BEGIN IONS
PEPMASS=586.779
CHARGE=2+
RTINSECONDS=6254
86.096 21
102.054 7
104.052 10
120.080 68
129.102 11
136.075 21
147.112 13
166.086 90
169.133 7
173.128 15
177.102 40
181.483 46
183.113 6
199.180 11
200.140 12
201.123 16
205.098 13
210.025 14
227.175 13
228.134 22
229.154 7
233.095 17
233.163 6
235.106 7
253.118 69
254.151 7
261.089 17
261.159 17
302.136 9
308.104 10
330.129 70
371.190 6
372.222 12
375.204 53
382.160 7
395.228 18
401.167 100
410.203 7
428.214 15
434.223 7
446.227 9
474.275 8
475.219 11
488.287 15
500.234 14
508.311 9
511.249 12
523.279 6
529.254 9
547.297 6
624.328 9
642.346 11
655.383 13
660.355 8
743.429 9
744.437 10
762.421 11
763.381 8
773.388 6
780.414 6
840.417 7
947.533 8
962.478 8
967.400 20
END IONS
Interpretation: LSASSLTMESF (confidence 99%)
Mods: none | Chemical formula: C50H81N11O19S | Calculated monoisotopic mass: 1171.5431 Da | Bond coverage: 6 of 10 | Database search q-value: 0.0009 | From protein: Heterogeneous nuclear ribonucleoprotein U (HNRNPU, Q00839) | Species: Homo sapiens | Order taken from the database: L1-S2, A3-S5, L6-T7
Peak annotations: immonium L/I = 86.096 | immonium E = 102.054 | immonium M = 104.052 | immonium F = 120.080 | y1 = 166.086 | a2 = 173.128 | b2-H2O = 183.113 | b2 = 201.123 | y2-H2O = 235.106 | y2 = 253.118 | b3-H2O = 254.151 | y3 = 382.160 | b5-H2O = 428.214 | b5 = 446.227 | internal-LTME = 475.219 | b7-H2O = 642.346 | b7 = 660.355 | b8-H2O = 773.388

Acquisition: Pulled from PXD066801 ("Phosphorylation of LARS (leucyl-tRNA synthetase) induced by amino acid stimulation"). The sample was prepared from Homo sapiens. The sample: strain: HEK293T; material: cells; genotype: overexpression of FLAG-tagged LARS; extract: anti-FLAG affinity purification, in-gel digest of LARS band. The digesting enzyme was trypsin. Acquisition instrument: Orbitrap Eclipse.